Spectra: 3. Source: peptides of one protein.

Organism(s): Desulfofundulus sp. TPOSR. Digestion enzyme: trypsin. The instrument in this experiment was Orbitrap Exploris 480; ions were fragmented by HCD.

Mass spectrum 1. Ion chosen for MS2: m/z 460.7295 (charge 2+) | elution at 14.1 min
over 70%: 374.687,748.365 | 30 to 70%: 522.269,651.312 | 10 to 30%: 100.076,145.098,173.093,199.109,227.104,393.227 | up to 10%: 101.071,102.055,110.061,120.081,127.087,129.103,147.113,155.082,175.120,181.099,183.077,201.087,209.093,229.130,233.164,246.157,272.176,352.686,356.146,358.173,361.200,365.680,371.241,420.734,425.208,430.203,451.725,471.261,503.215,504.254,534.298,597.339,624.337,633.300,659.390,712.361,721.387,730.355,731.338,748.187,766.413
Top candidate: ATPEEFAR
Match confidence: confident
Marked peaks:
175.120	y1
246.157	y2
393.227	y3
522.269	y4
651.312	y5
748.365	y6
374.687	y6++
425.208	y7++
173.093	b2
229.130	y2-NH3
504.254	y4-H2O
633.300	y5-H2O
730.355	y6-H2O
731.338	y6-NH3
365.680	y6-H2O++
155.082	b2-H2O
145.098	a2
451.725	p-H2O++
181.099	internal-TP-H2O
199.109	internal-TP
209.093	internal-PE-H2O
227.104	internal-PE
356.146	internal-PEE
503.215	internal-PEEF
102.055	immonium E
120.081	immonium F

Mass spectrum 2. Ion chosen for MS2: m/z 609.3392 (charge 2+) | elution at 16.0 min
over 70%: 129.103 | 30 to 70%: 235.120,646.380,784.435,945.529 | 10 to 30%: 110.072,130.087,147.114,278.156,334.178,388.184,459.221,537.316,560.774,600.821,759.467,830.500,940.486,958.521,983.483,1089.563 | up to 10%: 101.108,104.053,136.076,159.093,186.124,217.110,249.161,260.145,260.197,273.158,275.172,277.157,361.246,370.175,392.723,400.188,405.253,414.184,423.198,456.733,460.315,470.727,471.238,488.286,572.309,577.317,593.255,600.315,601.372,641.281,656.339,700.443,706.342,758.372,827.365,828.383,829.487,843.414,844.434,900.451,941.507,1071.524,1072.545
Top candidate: SGKDAIGEVTLK
Match confidence: probable
Marked peaks:
147.114	y1
260.197	y2
361.246	y3
460.315	y4
646.380	y6
759.467	y7
830.500	y8
945.529	y9
537.316	y10++
273.158	b3
388.184	b4
459.221	b5
572.309	b6
758.372	b8
129.103	y1-H2O
130.087	y1-NH3
370.175	b4-H2O
940.486	b10-H2O
471.238	b10-NH3++
101.108	immonium K

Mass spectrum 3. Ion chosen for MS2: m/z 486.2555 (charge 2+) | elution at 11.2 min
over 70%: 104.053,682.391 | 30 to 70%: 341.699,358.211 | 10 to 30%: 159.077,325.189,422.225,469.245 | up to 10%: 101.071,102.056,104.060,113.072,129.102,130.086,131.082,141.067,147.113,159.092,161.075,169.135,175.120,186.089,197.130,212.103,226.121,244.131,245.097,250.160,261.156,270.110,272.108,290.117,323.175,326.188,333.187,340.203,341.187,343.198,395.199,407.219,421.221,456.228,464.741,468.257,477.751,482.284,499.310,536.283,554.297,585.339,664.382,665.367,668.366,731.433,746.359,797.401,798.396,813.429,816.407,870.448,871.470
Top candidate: TGMPVQPNK
Match confidence: confident
Marked peaks:
147.113	y1
261.156	y2
358.211	y3
585.339	y5
682.391	y6
341.699	y6++
813.429	y7
407.219	y7++
870.448	y8
159.077	b2
290.117	b3
129.102	y1-H2O
130.086	y1-NH3
244.131	y2-NH3
341.187	y3-NH3
468.257	y4-H2O
469.245	y4-NH3
665.367	y6-NH3
333.187	y6-NH3++
141.067	b2-H2O
272.108	b3-H2O
131.082	a2
169.135	internal-PV-CO
197.130	internal-PV
212.103	internal-PN
226.121	internal-QP
325.189	internal-PVQ
456.228	internal-MPVQ
536.283	internal-PVQPN
101.071	immonium Q
104.053	immonium M

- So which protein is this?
  2-isopropylmalate synthase (leuA, A0A1M6E579, Desulfofundulus thermosubterraneus).

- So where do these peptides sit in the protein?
  ATPEEFAR (175-182), TGMPVQPNK (277-285), SGKDAIGEVTLK (455-466).

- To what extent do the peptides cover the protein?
  29 of 514 amino acid residues (6%).